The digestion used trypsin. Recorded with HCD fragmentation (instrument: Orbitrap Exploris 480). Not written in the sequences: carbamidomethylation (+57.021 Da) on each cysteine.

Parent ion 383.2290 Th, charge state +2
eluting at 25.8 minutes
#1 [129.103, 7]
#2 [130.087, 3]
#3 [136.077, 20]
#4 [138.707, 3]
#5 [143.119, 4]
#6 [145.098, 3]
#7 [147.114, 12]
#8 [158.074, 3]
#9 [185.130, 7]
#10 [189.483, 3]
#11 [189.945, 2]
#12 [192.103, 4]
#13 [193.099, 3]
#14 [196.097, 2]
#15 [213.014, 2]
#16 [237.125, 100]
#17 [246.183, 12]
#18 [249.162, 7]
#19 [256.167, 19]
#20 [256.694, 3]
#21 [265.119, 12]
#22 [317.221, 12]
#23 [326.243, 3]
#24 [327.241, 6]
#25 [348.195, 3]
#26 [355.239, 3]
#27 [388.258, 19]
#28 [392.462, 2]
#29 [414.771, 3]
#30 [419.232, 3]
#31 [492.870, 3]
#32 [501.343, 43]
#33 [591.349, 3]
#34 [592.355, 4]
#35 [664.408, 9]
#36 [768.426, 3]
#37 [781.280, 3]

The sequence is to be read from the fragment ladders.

Precursor m/z = 383.2290, charge = 2+, neutral mass = 764.443 Da.

y ions in order from the C-terminus, measured from water plus a proton (19.018):
y1 147.114: +128.096 = K
y2 246.183: +99.069 = V
y3 317.221: +71.038 = A
y4 388.258: +71.037 = A
y5 501.343: +113.085 = L/I
y6 664.408: +163.065 = Y
From the final y ion to the whole peptide (MH+): 101.04 = T

With a calculated mass of 764.443 Da, TYIAAVK is the matched peptide. The steps do not tell L from I, so the letters chosen there are not shown by the ladders.

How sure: confident
Peaks accounted for:
129.103: y1-H2O
130.087: y1-NH3
136.077: Imm-Y
147.114: y1
185.130: int(IA)
237.125: a2
246.183: y2
256.167: int(IAA)
265.119: b2
317.221: y3
348.195: int(YIA)
355.239: int(IAAV)
388.258: y4
419.232: int(YIAA)
501.343: y5
664.408: y6